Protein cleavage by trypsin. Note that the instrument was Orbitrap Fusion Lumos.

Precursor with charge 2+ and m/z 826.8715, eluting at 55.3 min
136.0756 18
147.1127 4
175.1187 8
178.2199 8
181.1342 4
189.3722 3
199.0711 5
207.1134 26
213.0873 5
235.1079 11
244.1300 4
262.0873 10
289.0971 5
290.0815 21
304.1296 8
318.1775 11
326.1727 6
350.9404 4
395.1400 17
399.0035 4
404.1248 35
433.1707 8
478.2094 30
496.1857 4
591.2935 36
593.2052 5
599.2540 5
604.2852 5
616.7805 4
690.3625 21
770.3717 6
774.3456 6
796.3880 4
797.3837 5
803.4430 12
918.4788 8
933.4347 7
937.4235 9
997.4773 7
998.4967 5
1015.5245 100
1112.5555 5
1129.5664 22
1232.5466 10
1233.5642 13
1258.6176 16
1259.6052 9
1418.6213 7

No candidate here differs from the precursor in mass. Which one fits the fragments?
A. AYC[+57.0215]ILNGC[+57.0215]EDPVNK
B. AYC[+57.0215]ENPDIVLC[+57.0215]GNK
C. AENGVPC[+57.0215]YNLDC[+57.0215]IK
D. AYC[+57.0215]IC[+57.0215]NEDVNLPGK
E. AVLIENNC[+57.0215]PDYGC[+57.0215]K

B
Counting the matched b and y ions gives 5 for A, 12 for B, 1 for C, 5 for D and 1 for E.

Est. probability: 0.99
Peaks accounted for:
y1: 147.1127
y3: 318.1775
y4: 478.2094
y5: 591.2935
y6: 690.3625
y7: 803.4430
y8: 918.4788
y9: 1015.5245
y10: 1129.5664
y11: 1258.6176
b2: 235.1079
b3: 395.1400
y2-NH3: 244.1300
y9-NH3: 998.4967
y10-NH3: 1112.5555
a2: 207.1134
internal-PD: 213.0873
internal-C[+57.0215]E-CO: 262.0873
internal-C[+57.0215]E: 290.0815
internal-PDI: 326.1727
internal-C[+57.0215]EN: 404.1248
imm Y: 136.0756